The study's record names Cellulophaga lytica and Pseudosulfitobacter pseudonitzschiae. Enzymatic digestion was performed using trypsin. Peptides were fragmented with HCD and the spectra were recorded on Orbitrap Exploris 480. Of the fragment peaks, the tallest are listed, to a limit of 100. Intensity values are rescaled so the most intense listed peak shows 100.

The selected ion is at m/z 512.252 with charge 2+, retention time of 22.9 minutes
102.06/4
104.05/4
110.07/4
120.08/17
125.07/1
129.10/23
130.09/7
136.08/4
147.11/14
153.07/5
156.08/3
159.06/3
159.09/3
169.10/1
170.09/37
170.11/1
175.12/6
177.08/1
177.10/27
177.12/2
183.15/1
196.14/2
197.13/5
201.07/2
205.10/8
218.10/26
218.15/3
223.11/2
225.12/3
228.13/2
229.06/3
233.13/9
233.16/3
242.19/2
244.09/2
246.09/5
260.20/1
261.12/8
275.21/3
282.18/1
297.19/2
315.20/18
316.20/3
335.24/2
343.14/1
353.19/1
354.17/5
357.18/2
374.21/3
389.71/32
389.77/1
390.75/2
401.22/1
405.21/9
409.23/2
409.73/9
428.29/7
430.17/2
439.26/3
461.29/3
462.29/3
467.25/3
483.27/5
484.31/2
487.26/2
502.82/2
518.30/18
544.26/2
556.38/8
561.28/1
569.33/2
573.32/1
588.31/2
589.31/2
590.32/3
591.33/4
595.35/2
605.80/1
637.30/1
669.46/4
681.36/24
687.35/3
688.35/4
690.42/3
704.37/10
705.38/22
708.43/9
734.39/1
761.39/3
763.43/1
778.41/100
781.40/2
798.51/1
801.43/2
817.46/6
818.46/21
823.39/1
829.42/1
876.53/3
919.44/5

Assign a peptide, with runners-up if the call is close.
NMPYITER
Confidence: confident, 98%

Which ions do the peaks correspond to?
{"y1": 175.12, "y3": 405.21, "y4": 518.30, "y5": 681.36, "y6": 778.41, "y6^2+": 389.71, "b2": 246.09, "b3": 343.14, "y6-NH3": 761.39, "b2-NH3": 229.06, "a2": 218.10, "int. PYI": 374.21, "imm(E)": 102.06, "imm(M)": 104.05, "imm(Y)": 136.08}

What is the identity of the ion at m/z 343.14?
The identity of the m/z 343.14 peak is b3: the first 3 residues (NMP), charge 1+.

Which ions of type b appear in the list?
b2 and b3.

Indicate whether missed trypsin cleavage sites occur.
No.